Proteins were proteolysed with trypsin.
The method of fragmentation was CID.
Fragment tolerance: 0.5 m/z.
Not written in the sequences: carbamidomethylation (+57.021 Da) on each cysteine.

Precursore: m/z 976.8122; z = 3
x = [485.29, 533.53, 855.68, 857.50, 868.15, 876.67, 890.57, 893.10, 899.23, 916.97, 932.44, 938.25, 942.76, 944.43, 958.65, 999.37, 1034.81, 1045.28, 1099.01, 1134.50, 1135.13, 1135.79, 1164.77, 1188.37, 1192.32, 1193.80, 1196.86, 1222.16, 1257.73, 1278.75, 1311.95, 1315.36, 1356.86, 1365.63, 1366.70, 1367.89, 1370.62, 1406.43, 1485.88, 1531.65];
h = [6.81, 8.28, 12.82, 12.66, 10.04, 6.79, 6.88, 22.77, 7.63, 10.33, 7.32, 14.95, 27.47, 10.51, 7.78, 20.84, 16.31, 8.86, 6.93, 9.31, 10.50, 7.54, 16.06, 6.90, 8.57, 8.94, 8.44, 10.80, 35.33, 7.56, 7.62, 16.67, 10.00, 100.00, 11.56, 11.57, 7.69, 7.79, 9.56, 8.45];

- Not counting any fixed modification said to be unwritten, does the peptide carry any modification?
  No, none.

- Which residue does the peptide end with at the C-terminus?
  The residue is arginine (R).

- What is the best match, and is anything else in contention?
  VVTDADMEAIVADEIYQPEHVWELR
Posterior probability: 0.99

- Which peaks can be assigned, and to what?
  1365.63 y23++; 1257.73 y21++; 942.76 y15++; 893.10 y14++; 999.37 y16++; 1315.36 y22++; 1034.81 y17++; 1164.77 y19++; 857.50 y13++; 1222.16 y20++; 1356.86 y10; 1193.80 y9; 533.53 y8++; 1406.43 y24-H2O++; 1099.01 y18++